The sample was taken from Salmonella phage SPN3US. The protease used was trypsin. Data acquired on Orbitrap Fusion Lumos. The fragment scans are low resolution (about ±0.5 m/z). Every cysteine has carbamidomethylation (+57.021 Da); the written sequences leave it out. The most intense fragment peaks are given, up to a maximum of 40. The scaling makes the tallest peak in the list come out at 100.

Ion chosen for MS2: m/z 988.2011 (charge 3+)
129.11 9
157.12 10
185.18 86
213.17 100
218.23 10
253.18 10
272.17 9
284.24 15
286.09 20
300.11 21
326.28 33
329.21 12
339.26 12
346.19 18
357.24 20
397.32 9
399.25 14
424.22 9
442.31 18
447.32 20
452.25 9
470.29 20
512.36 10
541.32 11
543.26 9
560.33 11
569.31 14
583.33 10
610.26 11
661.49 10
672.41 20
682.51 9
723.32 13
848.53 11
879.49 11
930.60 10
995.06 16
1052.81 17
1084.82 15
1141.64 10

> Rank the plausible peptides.
LVLADGLIDASAQHPQLIIDM(ox)ATLTGAAK (99%)

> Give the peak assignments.
y2+ = 218.23, y4+ = 346.19, y5+ = 447.32, y6+ = 560.33, y7+ = 661.49, y9+ = 879.49, y16++ = 848.53, y21++ = 1084.82, b2+ = 213.17, b3+ = 326.28, b4+ = 397.32, b5+ = 512.36, b6+ = 569.31, b7+ = 682.51, y1-H2O+ = 129.11, y3-NH3+ = 272.17, y4-NH3+ = 329.21, a2+ = 185.18, a6+ = 541.32

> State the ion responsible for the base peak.
Peak m/z 213.17 -> b2+: the first 2 residues (LV), charge 1+.

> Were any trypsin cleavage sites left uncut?
There are none.

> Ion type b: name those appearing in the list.
b2, b3, b4, b5, b6 and b7.

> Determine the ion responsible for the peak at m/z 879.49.
m/z 879.49 = y9+; the last 9 residues (MATLTGAAK), charge 1+.